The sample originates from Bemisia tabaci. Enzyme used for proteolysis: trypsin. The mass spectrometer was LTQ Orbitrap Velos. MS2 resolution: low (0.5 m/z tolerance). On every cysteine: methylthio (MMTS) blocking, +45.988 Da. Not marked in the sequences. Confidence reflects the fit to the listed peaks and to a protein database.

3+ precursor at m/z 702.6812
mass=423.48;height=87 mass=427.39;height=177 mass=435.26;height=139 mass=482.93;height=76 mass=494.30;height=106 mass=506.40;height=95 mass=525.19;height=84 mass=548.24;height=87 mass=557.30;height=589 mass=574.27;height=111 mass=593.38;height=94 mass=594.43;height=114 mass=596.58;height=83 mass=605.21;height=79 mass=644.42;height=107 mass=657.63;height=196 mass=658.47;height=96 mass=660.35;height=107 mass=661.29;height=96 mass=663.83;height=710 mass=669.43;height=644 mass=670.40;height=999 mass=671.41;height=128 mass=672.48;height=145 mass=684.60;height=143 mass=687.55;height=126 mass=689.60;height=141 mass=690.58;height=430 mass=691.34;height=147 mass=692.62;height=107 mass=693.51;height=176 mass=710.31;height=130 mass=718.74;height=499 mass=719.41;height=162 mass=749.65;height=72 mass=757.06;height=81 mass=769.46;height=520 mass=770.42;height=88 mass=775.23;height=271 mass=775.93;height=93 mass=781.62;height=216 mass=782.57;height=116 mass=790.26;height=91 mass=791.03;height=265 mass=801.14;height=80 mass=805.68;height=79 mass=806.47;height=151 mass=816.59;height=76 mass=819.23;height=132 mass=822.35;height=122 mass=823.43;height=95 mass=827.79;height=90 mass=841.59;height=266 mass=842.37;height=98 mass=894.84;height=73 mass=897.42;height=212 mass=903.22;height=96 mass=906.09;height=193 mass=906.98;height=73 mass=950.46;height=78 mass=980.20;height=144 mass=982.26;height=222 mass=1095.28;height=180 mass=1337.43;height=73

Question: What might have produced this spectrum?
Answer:
#1 SPCTPEGTYLNQVLPEALK (confident)

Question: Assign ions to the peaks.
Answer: 435.26: b4 | 482.93: b9-H2O^2 | 506.40: y9^2 | 548.24: b10^2 | 557.30: y5 | 605.21: b11^2 | 644.42: y11^2 | 660.35: b12-H2O^2 | 669.43: b12^2 | 670.40: y6 | 671.41: y6 13C | 718.74: b13^2 | 769.46: y7 | 770.42: y7 13C | 775.23: b14^2 | 819.23: b8 | 897.42: y8 | 982.26: b9 | 1095.28: b10 | 1337.43: b12